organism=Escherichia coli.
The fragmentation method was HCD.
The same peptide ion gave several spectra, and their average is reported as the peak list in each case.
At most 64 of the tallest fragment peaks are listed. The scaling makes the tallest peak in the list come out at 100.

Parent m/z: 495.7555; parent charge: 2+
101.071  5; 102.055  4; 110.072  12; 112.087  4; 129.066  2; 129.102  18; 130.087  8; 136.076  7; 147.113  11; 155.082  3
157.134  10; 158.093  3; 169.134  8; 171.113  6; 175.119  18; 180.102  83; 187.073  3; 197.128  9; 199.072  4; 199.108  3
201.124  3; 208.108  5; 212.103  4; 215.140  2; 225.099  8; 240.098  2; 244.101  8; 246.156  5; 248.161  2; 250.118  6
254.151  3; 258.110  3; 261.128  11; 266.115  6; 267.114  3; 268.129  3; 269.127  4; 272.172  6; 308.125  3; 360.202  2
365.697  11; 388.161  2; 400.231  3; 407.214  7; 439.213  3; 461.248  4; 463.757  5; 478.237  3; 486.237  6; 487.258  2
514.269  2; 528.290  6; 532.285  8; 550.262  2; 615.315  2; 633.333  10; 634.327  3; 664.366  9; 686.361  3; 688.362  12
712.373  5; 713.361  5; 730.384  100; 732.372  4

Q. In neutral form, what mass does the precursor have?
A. The neutral mass is 989.496 Da, from (m/z − 1.00728) × 2.

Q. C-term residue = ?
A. Arginine, symbol R.

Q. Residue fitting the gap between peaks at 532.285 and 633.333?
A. With a residue mass of 101.048, threonine (T) matches the gap of 101.048.

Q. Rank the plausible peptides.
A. IM(+15.99)PTATNAR, 99%

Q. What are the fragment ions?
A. y7 (730.384); y1 (175.119); b2 (261.128); y7^2 (365.697); y6 (633.333); b2-CH4SO (197.128); y5 (532.285); y8-CH4SO^2 (407.214); y7-H2O (712.373); y7-NH3 (713.361); y2 (246.156); p-CH4SO^2 (463.757); imm. R-NH3 (112.087); y4 (461.248); y1-NH3 (158.093); y6 isotope (634.327); y8^2 (439.213); y3 (360.202); y5-H2O (514.269)